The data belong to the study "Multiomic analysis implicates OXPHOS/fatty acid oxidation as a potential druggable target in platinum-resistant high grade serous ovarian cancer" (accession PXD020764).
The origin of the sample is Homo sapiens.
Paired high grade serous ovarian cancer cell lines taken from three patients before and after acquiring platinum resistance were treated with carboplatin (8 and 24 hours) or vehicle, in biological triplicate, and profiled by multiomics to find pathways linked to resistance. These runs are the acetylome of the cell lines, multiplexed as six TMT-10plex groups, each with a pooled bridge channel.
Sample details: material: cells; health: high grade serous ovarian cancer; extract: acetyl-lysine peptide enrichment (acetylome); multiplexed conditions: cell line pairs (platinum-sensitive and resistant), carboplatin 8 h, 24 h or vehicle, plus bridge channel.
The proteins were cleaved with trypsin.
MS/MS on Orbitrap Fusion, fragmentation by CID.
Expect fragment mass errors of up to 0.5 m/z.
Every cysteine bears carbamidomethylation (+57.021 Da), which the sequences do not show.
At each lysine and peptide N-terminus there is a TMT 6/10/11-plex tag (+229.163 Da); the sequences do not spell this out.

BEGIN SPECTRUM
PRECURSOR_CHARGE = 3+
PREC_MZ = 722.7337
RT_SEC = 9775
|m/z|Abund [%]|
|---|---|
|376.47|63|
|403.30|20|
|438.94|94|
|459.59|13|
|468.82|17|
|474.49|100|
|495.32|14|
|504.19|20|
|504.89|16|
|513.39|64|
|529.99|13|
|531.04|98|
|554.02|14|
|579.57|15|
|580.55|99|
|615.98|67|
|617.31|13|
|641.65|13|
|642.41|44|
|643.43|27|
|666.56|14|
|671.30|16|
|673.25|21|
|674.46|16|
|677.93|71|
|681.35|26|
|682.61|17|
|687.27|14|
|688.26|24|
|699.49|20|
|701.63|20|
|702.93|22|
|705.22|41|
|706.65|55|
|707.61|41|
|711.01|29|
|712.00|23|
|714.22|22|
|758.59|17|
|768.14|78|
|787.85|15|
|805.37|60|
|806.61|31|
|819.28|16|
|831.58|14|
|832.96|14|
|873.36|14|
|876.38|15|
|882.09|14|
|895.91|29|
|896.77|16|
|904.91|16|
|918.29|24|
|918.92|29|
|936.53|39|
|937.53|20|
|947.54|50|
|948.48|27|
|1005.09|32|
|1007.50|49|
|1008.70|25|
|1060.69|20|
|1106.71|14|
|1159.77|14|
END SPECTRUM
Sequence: TPFMLGALVAMYEHK
Confidence: confident
Runners-up: none found
Mods: only the fixed ones
Bond coverage: 8 of 14
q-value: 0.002
Protein's organism: Homo sapiens
Specificity: one end was not made by the enzyme
Residues whose order the peaks leave open: T1-A7
Peaks accounted for: {"474.49": "b7++", "580.55": "b9++", "531.04": "b8++", "615.98": "b10++", "513.39": "y2", "376.47": "y1", "805.37": "y4", "947.54": "b7", "1007.50": "y6", "642.41": "y3", "936.53": "y5", "895.91": "b14++", "948.48": "b7 13C", "681.35": "b11++", "1060.69": "b8", "403.30": "y4++", "937.53": "y5 13C", "468.82": "y5++", "554.02": "y7++", "1106.71": "y7", "495.32": "y2-H2O", "1159.77": "b9"}